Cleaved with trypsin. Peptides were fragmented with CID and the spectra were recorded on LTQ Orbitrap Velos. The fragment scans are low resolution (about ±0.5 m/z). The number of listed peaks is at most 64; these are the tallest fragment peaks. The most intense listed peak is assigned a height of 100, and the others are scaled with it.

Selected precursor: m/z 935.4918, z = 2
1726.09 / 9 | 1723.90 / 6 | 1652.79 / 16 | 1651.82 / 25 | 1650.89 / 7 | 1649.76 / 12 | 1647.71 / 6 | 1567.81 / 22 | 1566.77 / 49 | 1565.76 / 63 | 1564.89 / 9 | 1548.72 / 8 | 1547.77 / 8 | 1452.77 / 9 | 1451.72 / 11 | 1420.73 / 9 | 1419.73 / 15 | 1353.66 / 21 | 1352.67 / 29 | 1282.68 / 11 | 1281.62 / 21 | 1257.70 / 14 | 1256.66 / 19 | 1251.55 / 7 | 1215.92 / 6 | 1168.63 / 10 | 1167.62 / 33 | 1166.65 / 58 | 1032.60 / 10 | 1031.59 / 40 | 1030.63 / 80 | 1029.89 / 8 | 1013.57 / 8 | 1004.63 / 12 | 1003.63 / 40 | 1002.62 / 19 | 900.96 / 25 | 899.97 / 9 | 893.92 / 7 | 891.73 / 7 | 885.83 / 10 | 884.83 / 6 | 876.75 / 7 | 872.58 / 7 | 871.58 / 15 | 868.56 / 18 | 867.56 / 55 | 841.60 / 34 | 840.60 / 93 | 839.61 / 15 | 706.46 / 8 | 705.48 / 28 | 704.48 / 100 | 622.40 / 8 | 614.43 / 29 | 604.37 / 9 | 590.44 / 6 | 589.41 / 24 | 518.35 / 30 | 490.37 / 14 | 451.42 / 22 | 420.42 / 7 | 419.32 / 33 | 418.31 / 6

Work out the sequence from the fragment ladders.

A neutral mass of 1868.969 Da follows from the precursor at m/z 935.4918 with charge 2+.

y series | from C-terminus | start H2O + H+ (19.018):
y1 451.42: +432.40 = K(+304.21)
y2 614.43: +163.01 = Y
y4 840.60: +226.17 = a gap that fits E + P, or L/I + L/I (order open)
y5 1003.63: +163.03 = Y
y6 1166.65: +163.02 = Y
y7 1281.62: +114.97 = D
y8 1352.67: +71.05 = A
y9 1451.72: +99.05 = V
What is left from the last y ion to MH+: 418.26 = N with the terminal +304.21

Starting from a proton (1.007), the b series reads from the N-terminus:
b1 419.32: +418.31 = N with the terminal +304.21
b2 518.35: +99.03 = V
b3 589.41: +71.06 = A
b4 704.48: +115.07 = D
b5 867.56: +163.08 = Y
b6 1030.63: +163.07 = Y
b8 1256.66: +226.03 = a gap that fits E + P, or L/I + L/I (order open)
b9 1419.73: +163.07 = Y
What is left from the last b ion to MH+ less water: 432.24 = K(+304.21)

These singly charged ions give only part of the sequence: (+304.21)-NVADYY{226.03}YK(+304.21).

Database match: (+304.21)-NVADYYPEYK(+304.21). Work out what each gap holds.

PE weighs 226.095, for the gap of 226.03.
Its calculated mass is 1868.977 Da, and the precursor gives 1868.969.

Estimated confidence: very high, 99%
Fragment annotation:
b4: 704.48
y4: 840.60
b6: 1030.63
y6: 1166.65
b5: 867.56
y5: 1003.63
b6 M+1: 1031.59
y4 M+1: 841.60
b1: 419.32
y6 M+1: 1167.62
b2: 518.35
y8: 1352.67
y2: 614.43
b4 M+1: 705.48
b3: 589.41
y1: 451.42
y7: 1281.62
y8 M+1: 1353.66
b8: 1256.66
b5 M+1: 868.56
b9: 1419.73
a2: 490.37
b8 M+1: 1257.70
y5 M+1: 1004.63
y9: 1451.72
y7 M+1: 1282.68
b9 M+1: 1420.73
y9 M+1: 1452.77
b6-NH3: 1013.57
b1 M+1: 420.42
b3 M+1: 590.44